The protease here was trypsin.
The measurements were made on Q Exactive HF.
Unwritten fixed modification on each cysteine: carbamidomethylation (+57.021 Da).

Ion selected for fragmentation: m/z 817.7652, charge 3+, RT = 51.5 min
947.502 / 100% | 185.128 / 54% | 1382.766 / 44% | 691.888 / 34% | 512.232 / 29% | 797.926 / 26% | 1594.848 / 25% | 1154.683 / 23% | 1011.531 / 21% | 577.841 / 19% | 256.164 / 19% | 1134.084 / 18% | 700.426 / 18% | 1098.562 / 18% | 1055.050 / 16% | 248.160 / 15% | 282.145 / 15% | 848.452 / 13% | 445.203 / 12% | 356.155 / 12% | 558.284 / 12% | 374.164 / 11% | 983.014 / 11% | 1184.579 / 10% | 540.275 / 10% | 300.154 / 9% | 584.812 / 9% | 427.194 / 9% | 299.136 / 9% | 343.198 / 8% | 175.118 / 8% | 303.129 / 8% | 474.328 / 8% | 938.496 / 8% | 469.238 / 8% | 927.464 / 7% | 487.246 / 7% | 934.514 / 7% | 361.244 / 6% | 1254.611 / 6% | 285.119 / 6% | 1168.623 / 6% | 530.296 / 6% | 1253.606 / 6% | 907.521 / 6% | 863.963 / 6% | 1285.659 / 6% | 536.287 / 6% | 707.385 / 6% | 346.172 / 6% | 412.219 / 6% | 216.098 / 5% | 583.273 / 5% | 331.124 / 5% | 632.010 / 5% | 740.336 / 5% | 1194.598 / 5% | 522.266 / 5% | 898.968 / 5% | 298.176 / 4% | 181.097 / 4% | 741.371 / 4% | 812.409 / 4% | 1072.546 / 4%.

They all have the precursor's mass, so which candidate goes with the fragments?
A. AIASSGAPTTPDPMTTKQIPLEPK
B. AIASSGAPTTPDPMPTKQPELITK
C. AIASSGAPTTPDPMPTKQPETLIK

Choice B (AIASSGAPTTPDPMPTKQPELITK).

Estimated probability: 99%
Labelled peaks: 248.16 = y2 +TK | 361.24 = y3 +I | 474.33 = y4 +L | 700.43 = y6 +PE | 1154.68 = y10 | 577.84 = y10++ | 1382.77 = y12 +PM | 691.89 = y12++ | 1594.85 = y14 +PD | 797.93 = y14++ | 848.45 = y15++ +T | 898.97 = y16++ +T | 947.50 = y17++ +P | 983.01 = y18++ +A | 1011.53 = y19++ +G | 1055.05 = y20++ +S | 1098.56 = y21++ +S | 1134.08 = y22++ +A | 185.13 = b2 +AI | 256.16 = b3 +A | 343.20 = b4 +S | 487.25 = b6 +SG | 558.28 = b7 +A | 812.41 = b17++ | 938.50 = y17-H2O++ | 412.22 = b5-H2O | 469.24 = b6-H2O | 540.28 = b7-H2O | 530.30 = a7 | 216.10 = int(SGA) | 282.15 = int(PTT-H2O) | 300.15 = int(PTT) | 303.13 = int(ASSG) | 512.23 = int(PTTPD)